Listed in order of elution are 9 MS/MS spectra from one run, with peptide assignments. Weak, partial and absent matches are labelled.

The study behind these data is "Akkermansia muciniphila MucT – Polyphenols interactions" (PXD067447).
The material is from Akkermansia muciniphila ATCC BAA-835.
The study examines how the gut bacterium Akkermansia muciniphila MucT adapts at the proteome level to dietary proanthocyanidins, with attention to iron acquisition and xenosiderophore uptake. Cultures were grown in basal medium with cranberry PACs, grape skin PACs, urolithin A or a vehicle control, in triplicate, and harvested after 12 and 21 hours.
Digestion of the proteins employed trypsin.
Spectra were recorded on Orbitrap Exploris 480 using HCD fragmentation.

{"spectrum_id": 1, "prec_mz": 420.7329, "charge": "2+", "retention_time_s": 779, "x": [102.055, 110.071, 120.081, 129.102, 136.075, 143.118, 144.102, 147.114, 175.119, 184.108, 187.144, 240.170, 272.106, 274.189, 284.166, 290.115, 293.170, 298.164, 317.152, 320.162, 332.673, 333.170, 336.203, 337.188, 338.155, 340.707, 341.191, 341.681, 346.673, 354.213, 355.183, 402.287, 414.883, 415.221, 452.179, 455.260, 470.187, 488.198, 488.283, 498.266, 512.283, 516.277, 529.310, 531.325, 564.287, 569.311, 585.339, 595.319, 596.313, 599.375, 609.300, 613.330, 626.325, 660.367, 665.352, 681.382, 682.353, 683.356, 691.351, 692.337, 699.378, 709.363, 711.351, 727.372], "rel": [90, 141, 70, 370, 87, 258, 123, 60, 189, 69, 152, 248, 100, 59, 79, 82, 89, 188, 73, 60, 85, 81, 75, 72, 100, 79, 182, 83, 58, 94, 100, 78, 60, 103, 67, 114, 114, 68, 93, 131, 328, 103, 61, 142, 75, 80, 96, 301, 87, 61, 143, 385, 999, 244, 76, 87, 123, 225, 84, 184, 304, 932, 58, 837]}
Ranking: unassigned

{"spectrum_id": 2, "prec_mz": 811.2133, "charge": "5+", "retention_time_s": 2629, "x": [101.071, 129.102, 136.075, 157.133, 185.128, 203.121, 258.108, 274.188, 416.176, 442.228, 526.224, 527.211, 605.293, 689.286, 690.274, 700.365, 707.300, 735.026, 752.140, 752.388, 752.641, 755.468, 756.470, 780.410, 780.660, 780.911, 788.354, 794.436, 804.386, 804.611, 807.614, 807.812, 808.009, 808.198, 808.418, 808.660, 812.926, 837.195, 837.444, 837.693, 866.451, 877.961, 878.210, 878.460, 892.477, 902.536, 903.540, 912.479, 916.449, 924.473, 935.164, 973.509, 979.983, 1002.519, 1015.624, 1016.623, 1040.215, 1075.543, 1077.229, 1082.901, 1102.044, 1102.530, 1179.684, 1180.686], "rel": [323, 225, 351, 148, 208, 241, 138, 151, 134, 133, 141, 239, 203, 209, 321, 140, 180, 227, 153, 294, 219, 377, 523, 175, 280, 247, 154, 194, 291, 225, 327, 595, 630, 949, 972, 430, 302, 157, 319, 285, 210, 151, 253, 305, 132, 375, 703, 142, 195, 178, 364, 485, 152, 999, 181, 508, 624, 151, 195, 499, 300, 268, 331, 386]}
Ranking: none found
Seems to contain ions of: IAEQYIFPAVDILK/2 at m/z 810.46, with 185.128 b2+; 442.228 b4+; 605.293 b5+; 755.468 y7+; 902.536 y8+; 1015.624 y9+

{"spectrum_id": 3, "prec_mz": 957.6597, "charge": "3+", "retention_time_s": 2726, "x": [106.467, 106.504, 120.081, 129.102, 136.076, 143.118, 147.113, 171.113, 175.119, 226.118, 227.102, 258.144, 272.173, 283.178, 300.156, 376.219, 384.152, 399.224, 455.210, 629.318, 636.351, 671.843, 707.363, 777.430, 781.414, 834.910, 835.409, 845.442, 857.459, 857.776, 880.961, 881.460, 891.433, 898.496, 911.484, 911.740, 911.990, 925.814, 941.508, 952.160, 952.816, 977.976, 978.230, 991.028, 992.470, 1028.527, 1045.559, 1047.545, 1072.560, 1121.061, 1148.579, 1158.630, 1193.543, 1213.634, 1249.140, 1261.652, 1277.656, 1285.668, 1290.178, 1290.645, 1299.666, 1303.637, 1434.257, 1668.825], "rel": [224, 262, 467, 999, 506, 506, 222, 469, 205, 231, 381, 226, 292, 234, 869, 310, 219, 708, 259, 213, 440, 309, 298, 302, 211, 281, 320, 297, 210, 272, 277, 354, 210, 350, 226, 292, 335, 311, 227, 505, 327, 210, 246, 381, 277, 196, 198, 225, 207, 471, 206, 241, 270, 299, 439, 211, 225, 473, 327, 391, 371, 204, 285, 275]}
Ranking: unknown

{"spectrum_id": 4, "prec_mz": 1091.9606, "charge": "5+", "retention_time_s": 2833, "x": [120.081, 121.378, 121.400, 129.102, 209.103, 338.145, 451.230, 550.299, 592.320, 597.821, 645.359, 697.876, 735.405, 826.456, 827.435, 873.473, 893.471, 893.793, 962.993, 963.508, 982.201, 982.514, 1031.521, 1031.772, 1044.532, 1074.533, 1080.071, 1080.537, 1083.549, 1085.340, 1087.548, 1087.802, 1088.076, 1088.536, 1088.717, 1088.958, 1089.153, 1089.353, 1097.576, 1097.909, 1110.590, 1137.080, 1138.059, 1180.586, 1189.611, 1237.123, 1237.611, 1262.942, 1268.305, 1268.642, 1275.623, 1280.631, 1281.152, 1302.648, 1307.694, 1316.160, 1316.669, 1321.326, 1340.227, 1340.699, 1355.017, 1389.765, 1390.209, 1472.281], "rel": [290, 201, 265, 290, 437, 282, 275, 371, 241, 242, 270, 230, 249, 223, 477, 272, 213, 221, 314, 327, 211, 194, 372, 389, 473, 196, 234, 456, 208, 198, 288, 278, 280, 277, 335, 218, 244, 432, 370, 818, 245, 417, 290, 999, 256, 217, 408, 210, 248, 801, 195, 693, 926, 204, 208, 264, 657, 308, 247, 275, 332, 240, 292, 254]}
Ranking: no confident match

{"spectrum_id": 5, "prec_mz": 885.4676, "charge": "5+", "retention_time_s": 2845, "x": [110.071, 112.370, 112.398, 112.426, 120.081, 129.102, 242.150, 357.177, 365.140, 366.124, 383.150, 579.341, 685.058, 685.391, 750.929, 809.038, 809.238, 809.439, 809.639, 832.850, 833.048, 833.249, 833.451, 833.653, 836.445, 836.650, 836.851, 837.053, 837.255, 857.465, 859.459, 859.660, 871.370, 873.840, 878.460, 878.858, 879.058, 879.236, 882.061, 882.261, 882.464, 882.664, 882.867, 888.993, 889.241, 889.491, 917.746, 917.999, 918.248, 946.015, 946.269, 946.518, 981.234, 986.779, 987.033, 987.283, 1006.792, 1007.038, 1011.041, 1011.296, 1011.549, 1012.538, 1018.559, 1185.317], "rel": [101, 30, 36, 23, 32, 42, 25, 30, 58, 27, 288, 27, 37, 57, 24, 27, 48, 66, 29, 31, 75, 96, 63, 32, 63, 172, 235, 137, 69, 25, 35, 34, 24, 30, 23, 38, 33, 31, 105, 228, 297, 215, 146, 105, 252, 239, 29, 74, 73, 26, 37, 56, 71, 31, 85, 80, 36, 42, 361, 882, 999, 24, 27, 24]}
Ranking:
* MNHPYLDPSFLVSWSRLTPEAIRPDITEAISRAKENIR, 60%
Peaks accounted for: 579.341 y10++; 750.929 y13++; 685.058 y18+++; 809.038 y35^5; 836.445 y36^5; 383.150 b3+; 871.370 b7+; 1018.559 y18-NH3++; 365.140 b3-H2O+; 366.124 b3-NH3+; 882.061 precursor-NH3^5; 110.071 H immonium; 120.081 F immonium; 685.391 y18+++ 13C; 809.238 y35^5 13C; 809.439 y35^5 13C2; 809.639 y35^5 13C3; 836.650 y36^5 13C; 836.851 y36^5 13C2; 837.053 y36^5 13C3; 882.261 precursor-NH3^5 13C; 882.464 precursor-NH3^5 13C2; 882.664 precursor-NH3^5 13C3

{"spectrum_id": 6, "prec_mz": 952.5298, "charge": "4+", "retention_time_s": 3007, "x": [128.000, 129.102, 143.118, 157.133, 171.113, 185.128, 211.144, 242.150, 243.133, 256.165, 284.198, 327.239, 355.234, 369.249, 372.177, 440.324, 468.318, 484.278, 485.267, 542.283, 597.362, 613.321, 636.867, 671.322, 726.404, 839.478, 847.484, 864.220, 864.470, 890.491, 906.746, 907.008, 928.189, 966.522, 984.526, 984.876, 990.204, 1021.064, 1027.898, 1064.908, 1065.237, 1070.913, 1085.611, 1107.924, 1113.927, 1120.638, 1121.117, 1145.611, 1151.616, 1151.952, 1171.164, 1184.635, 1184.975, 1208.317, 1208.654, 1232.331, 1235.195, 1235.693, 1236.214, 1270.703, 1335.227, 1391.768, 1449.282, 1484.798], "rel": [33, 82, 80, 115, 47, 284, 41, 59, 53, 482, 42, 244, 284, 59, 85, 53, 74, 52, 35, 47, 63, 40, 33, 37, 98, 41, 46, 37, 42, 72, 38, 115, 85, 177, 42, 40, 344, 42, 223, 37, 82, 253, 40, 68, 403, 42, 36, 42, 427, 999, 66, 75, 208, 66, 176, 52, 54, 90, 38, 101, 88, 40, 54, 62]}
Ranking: no peptide assigned

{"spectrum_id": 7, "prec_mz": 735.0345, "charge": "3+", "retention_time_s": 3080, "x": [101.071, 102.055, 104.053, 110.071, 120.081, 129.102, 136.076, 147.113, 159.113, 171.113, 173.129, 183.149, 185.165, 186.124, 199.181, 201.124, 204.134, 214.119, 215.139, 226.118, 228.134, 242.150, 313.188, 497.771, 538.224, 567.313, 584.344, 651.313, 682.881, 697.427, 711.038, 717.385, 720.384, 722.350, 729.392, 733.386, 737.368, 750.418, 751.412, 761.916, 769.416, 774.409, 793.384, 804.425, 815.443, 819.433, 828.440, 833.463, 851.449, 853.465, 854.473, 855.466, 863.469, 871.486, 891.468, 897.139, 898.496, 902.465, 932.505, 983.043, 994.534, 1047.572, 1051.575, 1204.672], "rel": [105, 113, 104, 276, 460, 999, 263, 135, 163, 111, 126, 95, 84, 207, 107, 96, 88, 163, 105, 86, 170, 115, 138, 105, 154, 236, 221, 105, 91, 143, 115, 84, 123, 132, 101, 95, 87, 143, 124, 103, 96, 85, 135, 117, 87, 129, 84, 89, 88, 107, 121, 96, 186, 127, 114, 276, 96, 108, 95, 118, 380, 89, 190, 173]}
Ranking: none found

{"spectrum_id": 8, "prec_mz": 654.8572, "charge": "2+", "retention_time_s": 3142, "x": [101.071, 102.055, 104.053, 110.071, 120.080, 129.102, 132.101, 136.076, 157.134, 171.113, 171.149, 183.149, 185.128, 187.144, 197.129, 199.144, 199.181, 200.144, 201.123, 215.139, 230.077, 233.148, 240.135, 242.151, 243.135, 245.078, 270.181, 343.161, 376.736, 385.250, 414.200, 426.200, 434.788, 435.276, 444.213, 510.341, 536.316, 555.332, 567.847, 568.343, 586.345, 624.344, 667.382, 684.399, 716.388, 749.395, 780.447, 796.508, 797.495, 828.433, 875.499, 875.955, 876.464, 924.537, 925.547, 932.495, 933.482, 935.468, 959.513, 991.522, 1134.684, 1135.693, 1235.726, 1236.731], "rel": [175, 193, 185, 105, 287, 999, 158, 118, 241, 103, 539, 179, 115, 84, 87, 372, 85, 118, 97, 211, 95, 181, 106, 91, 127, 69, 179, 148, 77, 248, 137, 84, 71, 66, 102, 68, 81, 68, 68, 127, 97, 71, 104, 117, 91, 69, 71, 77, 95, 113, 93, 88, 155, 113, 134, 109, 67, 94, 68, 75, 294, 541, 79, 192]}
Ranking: unassigned

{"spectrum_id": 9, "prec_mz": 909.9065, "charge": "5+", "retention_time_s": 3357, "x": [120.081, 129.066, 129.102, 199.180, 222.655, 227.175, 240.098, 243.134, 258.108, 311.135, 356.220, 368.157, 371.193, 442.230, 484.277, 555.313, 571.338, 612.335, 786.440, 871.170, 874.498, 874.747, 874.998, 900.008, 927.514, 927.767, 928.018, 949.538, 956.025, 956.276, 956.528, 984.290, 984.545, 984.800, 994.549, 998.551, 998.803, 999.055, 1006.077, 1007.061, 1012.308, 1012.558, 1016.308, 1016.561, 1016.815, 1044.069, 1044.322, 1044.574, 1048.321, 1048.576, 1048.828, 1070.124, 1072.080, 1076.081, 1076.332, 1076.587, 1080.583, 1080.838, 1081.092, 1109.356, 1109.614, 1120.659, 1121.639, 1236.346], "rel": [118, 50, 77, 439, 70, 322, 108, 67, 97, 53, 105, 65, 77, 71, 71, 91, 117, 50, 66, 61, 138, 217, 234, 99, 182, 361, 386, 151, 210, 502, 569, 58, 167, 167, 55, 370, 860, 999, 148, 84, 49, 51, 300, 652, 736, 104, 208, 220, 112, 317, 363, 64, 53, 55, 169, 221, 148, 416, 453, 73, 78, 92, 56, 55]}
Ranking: not identified